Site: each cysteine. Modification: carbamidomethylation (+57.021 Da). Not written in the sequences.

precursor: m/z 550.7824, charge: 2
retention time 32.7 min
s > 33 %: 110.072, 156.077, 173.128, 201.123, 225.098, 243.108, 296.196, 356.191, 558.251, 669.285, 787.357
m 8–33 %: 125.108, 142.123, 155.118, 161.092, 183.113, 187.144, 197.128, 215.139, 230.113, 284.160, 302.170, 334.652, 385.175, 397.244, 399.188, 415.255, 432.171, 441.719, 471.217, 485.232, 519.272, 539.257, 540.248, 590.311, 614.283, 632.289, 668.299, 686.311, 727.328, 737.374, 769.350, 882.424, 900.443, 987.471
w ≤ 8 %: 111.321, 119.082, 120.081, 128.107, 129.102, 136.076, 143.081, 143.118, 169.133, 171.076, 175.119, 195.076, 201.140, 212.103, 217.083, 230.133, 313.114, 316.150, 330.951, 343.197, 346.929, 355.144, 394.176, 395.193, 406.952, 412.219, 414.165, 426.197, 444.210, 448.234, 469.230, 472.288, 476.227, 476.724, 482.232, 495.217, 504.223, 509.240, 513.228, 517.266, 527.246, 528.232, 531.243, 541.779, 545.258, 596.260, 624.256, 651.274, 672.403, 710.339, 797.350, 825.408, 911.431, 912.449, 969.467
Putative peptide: LSLTQSDISH
Estimated confidence: 99%
Not ruled out: -
Molecular formula: C46H77N13O18
Share of listed intensity explained: 75%
Bond coverage: 9 of 9
From protein: Core histone macro-H2A.2 (MACROH2A2, Q9P0M6)
Position in protein: 197-206
Organism: Homo sapiens
Neutral mass: 1099.550 Da
Order taken from the database: none
What each peak is: 110.072 is Imm-H, 156.077 is y_1, 173.128 is a_2, 183.113 is b_2-H2O, 187.144 is int. LT-CO, 197.128 is int. LT-H2O, 201.123 is b_2, 212.103 is int. TQ-H2O, 215.139 is int. LT, 225.098 is y_2-H2O, 230.113 is int. TQ, 243.108 is y_2, 284.160 is int. SLT-H2O, 296.196 is b_3-H2O, 302.170 is int. SLT, 316.150 is int. SDI, 334.652 is y_6-H2O(2+), 343.197 is int. LTQ, 356.191 is y_3, 385.175 is y_7-H2O(2+), 397.244 is b_4-H2O, 415.255 is b_4, 432.171 is int. TQSD, 441.719 is y_8-H2O(2+), 444.210 is int. QSDI, 471.217 is y_4, 485.232 is y_9-H2O(2+), 541.779 is p-H2O(2+), 558.251 is y_5, 668.299 is y_6-H2O, 669.285 is y_6-NH3, 686.311 is y_6, 769.350 is y_7-H2O, 787.357 is y_7, 882.424 is y_8-H2O, 900.443 is y_8, 969.467 is y_9-H2O, 987.471 is y_9

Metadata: Derived from Homo sapiens. MS/MS fragmentation: HCD.